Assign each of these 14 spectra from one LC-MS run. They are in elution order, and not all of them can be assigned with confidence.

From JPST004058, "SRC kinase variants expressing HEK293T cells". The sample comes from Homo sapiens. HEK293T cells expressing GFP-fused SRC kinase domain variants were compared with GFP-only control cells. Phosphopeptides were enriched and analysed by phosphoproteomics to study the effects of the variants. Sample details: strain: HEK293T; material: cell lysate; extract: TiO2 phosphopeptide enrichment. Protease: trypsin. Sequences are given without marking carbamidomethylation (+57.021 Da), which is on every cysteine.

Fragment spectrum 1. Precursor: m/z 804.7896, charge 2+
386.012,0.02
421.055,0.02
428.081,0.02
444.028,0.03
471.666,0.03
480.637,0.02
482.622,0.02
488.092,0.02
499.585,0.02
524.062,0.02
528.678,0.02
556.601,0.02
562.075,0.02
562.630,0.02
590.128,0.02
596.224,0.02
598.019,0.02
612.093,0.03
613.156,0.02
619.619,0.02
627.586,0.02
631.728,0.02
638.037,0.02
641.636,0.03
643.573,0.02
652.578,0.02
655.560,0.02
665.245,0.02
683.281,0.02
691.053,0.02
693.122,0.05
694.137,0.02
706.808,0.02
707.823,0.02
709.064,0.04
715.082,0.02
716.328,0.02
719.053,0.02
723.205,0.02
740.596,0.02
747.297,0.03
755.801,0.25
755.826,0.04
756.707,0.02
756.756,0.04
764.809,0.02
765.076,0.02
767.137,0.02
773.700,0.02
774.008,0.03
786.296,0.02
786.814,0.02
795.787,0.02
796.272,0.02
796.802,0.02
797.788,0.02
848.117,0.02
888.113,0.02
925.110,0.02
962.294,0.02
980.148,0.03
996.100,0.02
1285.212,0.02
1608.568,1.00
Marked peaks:
- 596.224: b6
- 665.245: b7-H2O
- 755.801: parent-H3PO4^2
- 795.787: parent-H2O^2
- 796.272: parent-NH3^2
- 1608.568: parent
Top hit: RGS[Phospho]ASGSEPAGDS[Phospho]DR
Reliability: 15%
Alternative assignments: RGSAS[Phospho]GSEPAGDS[Phospho]DR [15%]; RGS[Phospho]ASGS[Phospho]EPAGDSDR [15%]; RGSAS[Phospho]GS[Phospho]EPAGDSDR [10%]; something else [45%]
Same sequence; the site is what is uncertain.

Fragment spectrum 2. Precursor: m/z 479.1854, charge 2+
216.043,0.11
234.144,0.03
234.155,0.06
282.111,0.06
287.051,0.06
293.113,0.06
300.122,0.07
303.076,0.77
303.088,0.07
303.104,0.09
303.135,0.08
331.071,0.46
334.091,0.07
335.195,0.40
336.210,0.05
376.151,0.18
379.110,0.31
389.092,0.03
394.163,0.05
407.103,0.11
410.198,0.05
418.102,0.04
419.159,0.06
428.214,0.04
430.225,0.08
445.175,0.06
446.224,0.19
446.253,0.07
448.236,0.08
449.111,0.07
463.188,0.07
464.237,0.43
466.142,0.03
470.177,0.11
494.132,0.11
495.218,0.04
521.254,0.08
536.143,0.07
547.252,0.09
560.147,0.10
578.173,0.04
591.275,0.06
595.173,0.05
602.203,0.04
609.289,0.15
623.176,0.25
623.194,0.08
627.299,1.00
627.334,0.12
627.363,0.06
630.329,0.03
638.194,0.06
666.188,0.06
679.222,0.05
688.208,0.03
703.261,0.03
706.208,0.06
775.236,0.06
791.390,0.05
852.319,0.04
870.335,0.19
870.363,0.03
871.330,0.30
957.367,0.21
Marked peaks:
- 234.144: y2 +SK
- 335.195: y3 +T
- 464.237: y4 +E
- 627.299: y5 +Y
- 870.335: y6 +Y[Phospho]
- 331.071: b2 +SY[Phospho]
- 494.132: b3 +Y
- 623.176: b4 +E
- 446.224: y4-H2O
- 609.289: y5-H2O
- 852.319: y6-H2O
- 706.208: b5-H2O
- 303.076: a2
- 466.142: a3
- 470.177: parent-H2O^2
- 957.367: parent
- 293.113: int. YE
- 376.151: int. YET-H2O
- 379.110: int. Y[Phospho]Y-CO
- 394.163: int. YET
- 407.103: int. Y[Phospho]Y
- 536.143: int. Y[Phospho]YE
- 216.043: immonium Y(ph)
Top hit: SY[Phospho]YETSK
Reliability: 99%
Elemental formula: C39H57N8O18P
Calculated mass: 956.3528 Da
Bond coverage: 5 of 6

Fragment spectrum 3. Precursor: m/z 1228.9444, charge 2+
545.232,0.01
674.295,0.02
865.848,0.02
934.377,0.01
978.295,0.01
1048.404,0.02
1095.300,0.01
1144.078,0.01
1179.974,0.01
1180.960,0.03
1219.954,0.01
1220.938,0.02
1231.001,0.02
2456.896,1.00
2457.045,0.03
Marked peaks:
- 545.232: b5
- 1048.404: b10
- 1179.974: parent-H3PO4^2
- 1219.954: parent-H2O^2
- 2456.896: parent
Top hit: SQNSQESTADESEDDM[Oxidation]SS[Phospho]QASK
Reliability: 15%
Alternative assignments: SQNSQESTADES[Phospho]EDDM[Oxidation]SSQASK [15%]; SQNSQESTADESEDDM[Oxidation]SSQAS[Phospho]K [15%]; SQNSQESTADESEDDM[Oxidation]S[Phospho]SQASK [15%]; something else [40%]
Same sequence; the site is what is uncertain.

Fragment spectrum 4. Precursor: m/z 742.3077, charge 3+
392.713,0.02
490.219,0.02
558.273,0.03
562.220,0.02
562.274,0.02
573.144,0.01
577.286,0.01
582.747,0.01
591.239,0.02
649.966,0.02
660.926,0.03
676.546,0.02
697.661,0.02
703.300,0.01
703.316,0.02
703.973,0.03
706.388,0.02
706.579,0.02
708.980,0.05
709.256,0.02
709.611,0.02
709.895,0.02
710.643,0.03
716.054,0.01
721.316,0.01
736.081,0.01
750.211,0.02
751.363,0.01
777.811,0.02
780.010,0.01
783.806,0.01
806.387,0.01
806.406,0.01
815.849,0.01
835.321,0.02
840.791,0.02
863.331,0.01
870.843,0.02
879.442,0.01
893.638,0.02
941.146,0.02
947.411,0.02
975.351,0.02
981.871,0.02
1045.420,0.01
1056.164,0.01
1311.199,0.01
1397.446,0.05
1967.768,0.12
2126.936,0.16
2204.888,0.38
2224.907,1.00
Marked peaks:
- 806.387: y7
- 835.321: y15^2
- 1967.768: y18 +PNS
- 490.219: b9^2
- 591.239: b11^2 +SD
- 2224.907: parent
Top hit: EKPNSGGT[Phospho]KSDS[Phospho]ASDSQEIK
Reliability: 30%
Alternative assignments: EKPNSGGTKS[Phospho]DS[Phospho]ASDSQEIK [25%]; EKPNSGGT[Phospho]KS[Phospho]DSASDSQEIK [10%]; EKPNS[Phospho]GGTKSDS[Phospho]ASDSQEIK [5%]; something else [30%]
Same sequence; the site is what is uncertain.

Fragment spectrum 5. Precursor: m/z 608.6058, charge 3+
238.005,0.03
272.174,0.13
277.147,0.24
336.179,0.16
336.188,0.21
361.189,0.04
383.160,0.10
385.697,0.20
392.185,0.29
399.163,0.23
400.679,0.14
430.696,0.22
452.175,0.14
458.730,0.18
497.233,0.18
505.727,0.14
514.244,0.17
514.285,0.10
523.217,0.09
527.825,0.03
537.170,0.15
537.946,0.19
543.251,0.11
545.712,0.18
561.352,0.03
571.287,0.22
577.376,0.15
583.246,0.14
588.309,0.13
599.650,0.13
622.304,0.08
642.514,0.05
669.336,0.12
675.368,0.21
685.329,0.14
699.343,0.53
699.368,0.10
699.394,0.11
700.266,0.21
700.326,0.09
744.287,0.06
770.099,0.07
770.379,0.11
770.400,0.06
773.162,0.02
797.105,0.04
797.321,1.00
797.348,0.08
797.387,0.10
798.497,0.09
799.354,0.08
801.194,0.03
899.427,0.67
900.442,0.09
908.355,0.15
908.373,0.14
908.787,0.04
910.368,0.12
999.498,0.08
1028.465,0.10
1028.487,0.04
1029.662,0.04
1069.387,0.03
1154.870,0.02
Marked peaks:
- 272.174: y2 +PR
- 700.266: y6
- 797.321: y7 +P
- 399.163: y7^2
- 571.287: b5
- 699.343: b6 +Q
- 770.379: b7 +A
- 385.697: b7^2
- 899.427: b8 +E
- 514.244: b9^2 +Q
- 908.355: y8-NH3
- 505.727: b9-NH3^2
Top hit: ADREVQAEQPSSSS[Phospho]PR
Reliability: 65%
Alternative assignments: ADREVQAEQPSSS[Phospho]SPR [10%]; ADREVQAEQPSS[Phospho]SSPR [10%]; something else [15%]
Same sequence; the site is what is uncertain.

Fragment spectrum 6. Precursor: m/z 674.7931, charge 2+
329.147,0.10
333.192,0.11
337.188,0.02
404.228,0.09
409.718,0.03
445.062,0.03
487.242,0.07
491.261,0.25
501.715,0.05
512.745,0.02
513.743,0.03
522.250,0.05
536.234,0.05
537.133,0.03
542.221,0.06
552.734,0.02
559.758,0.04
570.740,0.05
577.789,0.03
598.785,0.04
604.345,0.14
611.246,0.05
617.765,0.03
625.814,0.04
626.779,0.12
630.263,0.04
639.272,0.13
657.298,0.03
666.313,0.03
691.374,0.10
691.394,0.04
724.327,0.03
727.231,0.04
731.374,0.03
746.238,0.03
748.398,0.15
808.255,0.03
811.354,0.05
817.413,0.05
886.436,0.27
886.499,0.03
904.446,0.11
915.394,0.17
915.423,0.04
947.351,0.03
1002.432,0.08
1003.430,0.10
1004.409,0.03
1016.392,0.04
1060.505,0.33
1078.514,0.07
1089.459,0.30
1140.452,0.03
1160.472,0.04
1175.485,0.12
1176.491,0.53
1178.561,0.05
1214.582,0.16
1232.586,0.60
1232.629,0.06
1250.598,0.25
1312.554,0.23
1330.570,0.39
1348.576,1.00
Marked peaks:
- 333.192: y3 +TGR
- 404.228: y4 +A
- 491.261: y5 +S
- 604.345: y6 +L
- 691.374: y7 +S
- 748.398: y8 +G
- 915.394: y9 +S[Phospho]
- 1002.432: y10 +S
- 501.715: y10^2
- 1089.459: y11 +S
- 1176.491: y12 +S
- 639.272: y13^2 +T
- 1016.392: b11
- 337.188: y7-H2O^2
- 731.374: y8-NH3
- 817.413: y9-H3PO4
- 904.446: y10-H3PO4
- 536.234: y11-H2O^2
- 1078.514: y12-H3PO4
- 630.263: y13-H2O^2
- 329.147: b4-H2O
- 727.231: b8-H2O
- 1348.576: parent
Top hit: ATSSSS[Phospho]GSLSATGR
Reliability: 99%
Elemental formula: C48H86N17O26P
Calculated mass: 1347.5668 Da
Bond coverage: 11 of 13

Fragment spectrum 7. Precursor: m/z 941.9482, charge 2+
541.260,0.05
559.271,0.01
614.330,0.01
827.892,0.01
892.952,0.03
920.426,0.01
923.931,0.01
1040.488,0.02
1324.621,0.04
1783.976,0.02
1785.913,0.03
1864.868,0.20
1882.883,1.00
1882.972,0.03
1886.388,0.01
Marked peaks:
- 1324.621: y12
- 827.892: y15^2 +QTT
- 559.271: b5
- 541.260: b5-H2O
- 892.952: parent-H3PO4^2
- 1882.883: parent
Top hit: EVQTTPSTASNKVS[Phospho]PEK
Reliability: 40%
Alternative assignments: EVQTTPSTAS[Phospho]NKVSPEK [10%]; EVQTTPS[Phospho]TASNKVSPEK [5%]; something else [45%]
Same sequence; the site is what is uncertain.

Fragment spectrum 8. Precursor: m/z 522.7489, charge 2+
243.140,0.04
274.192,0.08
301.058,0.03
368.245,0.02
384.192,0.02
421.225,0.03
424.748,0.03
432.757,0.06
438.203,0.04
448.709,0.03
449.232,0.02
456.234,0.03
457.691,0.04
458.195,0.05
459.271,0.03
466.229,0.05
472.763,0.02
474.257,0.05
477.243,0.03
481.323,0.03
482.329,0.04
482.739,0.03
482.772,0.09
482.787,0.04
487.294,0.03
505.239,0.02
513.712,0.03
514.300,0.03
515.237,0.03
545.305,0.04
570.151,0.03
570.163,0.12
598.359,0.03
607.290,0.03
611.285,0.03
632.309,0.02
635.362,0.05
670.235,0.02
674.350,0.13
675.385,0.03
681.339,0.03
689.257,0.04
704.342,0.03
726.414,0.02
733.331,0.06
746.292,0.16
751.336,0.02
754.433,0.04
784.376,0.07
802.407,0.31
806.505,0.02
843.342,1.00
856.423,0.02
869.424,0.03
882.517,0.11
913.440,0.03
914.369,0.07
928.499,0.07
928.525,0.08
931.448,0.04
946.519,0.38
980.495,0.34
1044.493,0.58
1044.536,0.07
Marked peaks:
- 438.203: y4
- 607.290: b5
- 751.336: b7 +GS
- 733.331: b7-H2O
- 1044.493: parent
Top hit: RGS[Phospho]LLGSM[Oxidation]K
Reliability: 85%
Alternative assignments: something else [15%]
Elemental formula: C39H74N13O16PS
Calculated mass: 1043.4835 Da
Bond coverage: 2 of 8

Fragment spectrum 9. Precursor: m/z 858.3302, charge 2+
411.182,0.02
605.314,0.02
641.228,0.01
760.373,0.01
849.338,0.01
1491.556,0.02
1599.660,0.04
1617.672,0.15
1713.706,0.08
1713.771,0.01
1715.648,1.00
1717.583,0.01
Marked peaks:
- 605.314: y5
- 1491.556: y12
- 411.182: b3 +SHW
- 641.228: b5 +DD
- 1715.648: parent
Top hit: SHWDDS[Phospho]TSDSELEK
Reliability: 35%
Alternative assignments: SHWDDSTS[Phospho]DSELEK [30%]; SHWDDST[Phospho]SDSELEK [20%]
Same sequence; the site is what is uncertain.

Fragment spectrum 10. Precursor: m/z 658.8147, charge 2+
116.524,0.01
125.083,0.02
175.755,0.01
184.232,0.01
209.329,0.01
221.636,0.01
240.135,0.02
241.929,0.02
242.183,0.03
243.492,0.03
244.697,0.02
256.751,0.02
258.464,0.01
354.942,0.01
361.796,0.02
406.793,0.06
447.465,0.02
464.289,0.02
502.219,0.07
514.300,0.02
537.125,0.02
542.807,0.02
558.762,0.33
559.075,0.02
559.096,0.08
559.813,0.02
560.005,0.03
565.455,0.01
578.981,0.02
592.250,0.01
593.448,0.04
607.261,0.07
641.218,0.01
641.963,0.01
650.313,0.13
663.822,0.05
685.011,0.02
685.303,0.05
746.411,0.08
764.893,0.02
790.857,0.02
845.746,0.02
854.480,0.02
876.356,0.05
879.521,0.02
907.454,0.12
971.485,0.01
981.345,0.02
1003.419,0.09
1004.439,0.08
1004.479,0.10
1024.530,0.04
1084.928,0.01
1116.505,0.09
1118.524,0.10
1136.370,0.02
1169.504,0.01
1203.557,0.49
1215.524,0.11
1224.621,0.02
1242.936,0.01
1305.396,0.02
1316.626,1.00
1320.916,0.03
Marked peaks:
- 1003.419: y7
- 502.219: y7^2
- 1116.505: y8 +L
- 558.762: y8^2
- 1203.557: y9 +S
- 685.303: b5
- 650.313: parent-NH3^2
- 1316.626: parent
Top hit: LSLQY[Phospho]EEAKR
Reliability: 75%
Alternative assignments: something else [25%]

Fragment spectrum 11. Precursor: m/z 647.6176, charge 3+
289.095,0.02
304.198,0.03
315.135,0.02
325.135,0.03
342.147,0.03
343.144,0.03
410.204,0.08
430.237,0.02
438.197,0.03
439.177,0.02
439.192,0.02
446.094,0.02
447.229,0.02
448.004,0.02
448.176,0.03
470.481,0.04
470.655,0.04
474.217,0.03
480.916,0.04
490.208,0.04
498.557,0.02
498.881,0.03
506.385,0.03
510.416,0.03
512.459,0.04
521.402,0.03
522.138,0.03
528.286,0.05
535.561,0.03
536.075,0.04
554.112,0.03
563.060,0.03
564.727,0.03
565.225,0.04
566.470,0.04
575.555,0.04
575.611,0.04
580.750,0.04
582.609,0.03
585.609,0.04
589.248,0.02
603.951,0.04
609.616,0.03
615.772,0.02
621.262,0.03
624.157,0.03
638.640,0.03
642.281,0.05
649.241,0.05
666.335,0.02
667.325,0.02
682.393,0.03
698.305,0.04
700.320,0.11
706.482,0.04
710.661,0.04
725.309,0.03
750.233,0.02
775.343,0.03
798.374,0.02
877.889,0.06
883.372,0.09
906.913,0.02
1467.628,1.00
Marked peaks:
- 564.727: y9^2
- 621.262: y10^2 +L
- 1467.628: y12 +PE
- 877.889: y15^2 +SSI
- 474.217: b5
- 700.320: b7 +PE
- 725.309: y12-H2O^2
- 565.225: y9^2 iso1
Top hit: EGSSIPELAHSDAY[Phospho]QTR
Reliability: 85%
Alternative assignments: something else [15%]
Elemental formula: C78H122N23O33P
Calculated mass: 1939.8313 Da
Bond coverage: 4 of 16

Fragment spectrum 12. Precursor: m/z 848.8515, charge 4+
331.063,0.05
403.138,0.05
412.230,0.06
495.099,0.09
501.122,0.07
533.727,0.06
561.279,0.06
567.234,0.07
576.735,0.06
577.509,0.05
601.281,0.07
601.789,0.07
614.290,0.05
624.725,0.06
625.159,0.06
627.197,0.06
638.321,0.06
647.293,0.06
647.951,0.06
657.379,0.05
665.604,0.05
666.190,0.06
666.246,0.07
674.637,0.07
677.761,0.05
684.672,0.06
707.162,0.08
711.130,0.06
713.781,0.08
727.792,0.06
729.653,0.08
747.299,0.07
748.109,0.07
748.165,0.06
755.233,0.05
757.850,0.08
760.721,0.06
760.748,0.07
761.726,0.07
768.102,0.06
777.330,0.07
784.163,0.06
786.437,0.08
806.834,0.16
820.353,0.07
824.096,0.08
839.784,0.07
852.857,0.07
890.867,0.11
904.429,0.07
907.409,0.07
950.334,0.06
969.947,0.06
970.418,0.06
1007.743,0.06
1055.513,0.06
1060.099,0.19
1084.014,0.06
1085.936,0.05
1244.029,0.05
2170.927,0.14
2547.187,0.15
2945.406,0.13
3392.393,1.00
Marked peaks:
- 412.230: y3 +HQK
- 576.735: y10^2
- 806.834: y14^2
- 2170.927: y19
- 1244.029: y22^2 +QST
- 727.792: b13^2
- 890.867: b16^2 +PTQ
- 601.281: y11-H3PO4^2
- 757.850: y14-H3PO4^2
- 3392.393: parent
Top hit: TNSDS[Phospho]ALHQSTMTPTQPESFSSGS[Phospho]QDVHQK
Reliability: 5%
Alternative assignments: TNS[Phospho]DSALHQSTMTPTQPESFSSGS[Phospho]QDVHQK [5%]; TNSDS[Phospho]ALHQSTMTPTQPESFS[Phospho]SGSQDVHQK [5%]; TNS[Phospho]DSALHQSTMTPTQPESFS[Phospho]SGSQDVHQK [5%]; something else [80%]
Same sequence; the site is what is uncertain.

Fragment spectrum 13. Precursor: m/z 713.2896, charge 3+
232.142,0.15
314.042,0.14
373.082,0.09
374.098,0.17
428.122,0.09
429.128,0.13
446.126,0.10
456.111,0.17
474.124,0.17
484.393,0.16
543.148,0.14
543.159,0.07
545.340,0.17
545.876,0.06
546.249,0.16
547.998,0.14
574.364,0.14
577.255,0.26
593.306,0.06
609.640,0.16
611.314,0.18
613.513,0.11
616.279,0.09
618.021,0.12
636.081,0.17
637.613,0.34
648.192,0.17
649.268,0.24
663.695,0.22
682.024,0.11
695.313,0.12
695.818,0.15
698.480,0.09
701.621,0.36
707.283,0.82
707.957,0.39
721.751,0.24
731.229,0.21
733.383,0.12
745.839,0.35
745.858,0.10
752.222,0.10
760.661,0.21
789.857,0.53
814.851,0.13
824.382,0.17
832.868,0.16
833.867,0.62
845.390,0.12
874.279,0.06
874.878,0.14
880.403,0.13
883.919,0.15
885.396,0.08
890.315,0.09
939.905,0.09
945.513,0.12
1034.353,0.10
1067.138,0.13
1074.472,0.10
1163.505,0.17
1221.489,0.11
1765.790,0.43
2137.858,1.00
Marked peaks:
- 232.142: y2 +GR
- 545.340: y5 +SLL
- 616.279: y10^2
- 695.313: y12^2 +SA
- 745.839: y13^2 +T
- 832.868: y15^2 +SS
- 1765.790: y16 +T
- 373.082: b2 +Y[Phospho]E
- 474.124: b3 +T
- 648.192: b5 +SS
- 885.396: y7-H2O
- 874.878: y16-NH3^2
- 456.111: b3-H2O
- 543.148: b4-H2O
- 731.229: b6-H2O
- 446.126: a3
- 707.283: parent-H2O^3
- 2137.858: parent
- 695.818: y12^2 iso1
Top hit: Y[Phospho]ETSSTSAGDRY[Phospho]DSLLGR
Reliability: 90%
Elemental formula: C82H130N24O39P2
Calculated mass: 2136.8402 Da
Bond coverage: 7 of 17

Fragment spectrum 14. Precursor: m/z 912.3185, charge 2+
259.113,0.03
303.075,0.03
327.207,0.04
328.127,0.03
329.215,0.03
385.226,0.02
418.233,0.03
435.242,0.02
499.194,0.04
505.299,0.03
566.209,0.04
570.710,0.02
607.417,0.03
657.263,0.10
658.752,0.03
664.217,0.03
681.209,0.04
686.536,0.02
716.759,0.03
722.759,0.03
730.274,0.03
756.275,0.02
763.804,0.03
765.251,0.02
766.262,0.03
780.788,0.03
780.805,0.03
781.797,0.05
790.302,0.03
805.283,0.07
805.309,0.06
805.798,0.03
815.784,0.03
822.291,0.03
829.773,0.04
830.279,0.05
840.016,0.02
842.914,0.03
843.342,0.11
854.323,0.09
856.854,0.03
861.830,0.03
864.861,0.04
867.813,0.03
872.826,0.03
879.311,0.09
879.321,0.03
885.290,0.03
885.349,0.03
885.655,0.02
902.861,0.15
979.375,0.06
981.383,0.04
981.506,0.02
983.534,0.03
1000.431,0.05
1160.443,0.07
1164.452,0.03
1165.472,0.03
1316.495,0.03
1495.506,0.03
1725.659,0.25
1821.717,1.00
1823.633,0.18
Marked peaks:
- 1160.443: b9
- 664.217: b10^2 +S[Phospho]
- 765.251: b12^2 +SD
- 829.773: b13^2 +E
- 566.209: y5-H3PO4
- 1316.495: b11-H3PO4
- 658.752: b11-H3PO4^2
- 780.788: b13-H3PO4^2
- 830.279: b13^2 iso1
Top hit: EVRDEDDDWS[Phospho]SDEF
Reliability: 80%
Alternative assignments: EVRDEDDDWSS[Phospho]DEF [10%]
Same sequence; the site is what is uncertain.